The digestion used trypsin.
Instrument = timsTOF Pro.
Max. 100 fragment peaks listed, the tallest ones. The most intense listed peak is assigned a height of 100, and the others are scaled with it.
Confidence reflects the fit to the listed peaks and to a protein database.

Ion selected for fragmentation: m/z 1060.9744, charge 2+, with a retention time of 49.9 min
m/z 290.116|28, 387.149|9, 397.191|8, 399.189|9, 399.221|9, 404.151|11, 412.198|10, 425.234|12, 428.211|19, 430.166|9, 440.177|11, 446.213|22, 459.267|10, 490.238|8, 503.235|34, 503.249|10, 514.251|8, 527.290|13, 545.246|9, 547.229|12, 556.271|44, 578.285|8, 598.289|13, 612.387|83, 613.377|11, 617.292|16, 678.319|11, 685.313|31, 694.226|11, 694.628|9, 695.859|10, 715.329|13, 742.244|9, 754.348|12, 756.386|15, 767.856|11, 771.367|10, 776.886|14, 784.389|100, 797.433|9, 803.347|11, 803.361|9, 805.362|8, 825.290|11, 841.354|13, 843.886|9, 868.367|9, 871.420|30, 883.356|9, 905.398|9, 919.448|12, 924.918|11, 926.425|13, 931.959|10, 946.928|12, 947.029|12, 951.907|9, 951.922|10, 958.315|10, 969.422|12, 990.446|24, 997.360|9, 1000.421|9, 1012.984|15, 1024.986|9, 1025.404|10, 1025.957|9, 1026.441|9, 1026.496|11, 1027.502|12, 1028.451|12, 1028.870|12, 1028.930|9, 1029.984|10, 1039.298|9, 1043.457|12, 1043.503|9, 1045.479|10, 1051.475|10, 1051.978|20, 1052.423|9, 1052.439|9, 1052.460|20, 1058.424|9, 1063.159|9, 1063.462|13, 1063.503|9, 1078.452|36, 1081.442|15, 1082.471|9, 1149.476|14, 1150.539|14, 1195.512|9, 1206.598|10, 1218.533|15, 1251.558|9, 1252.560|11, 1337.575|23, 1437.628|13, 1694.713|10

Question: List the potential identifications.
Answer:
1. AAEGVQEVSTAC(pam)TWNGRPC(pam) | 0.99

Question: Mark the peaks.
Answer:
y2 290.116
b5 428.211
y3 446.213
y4 503.235
int WNGR 514.251
b6 556.271
y5 617.292
b7 685.313
a8 756.386
b8 784.389
y6 803.361
b9 871.420
b11 1043.503
precursor-H2O 2+ 1051.978
precursor-NH3 2+ 1052.460
y8 1078.452
y9 1149.476
y11 1337.575

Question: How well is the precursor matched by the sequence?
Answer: Compared with the calculated m/z (1060.9780), the error amounts to -3.4 ppm.

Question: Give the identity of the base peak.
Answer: The ion observed at m/z 784.389 is b8. It represents the first 8 residues (AAEGVQEV), charge 1+.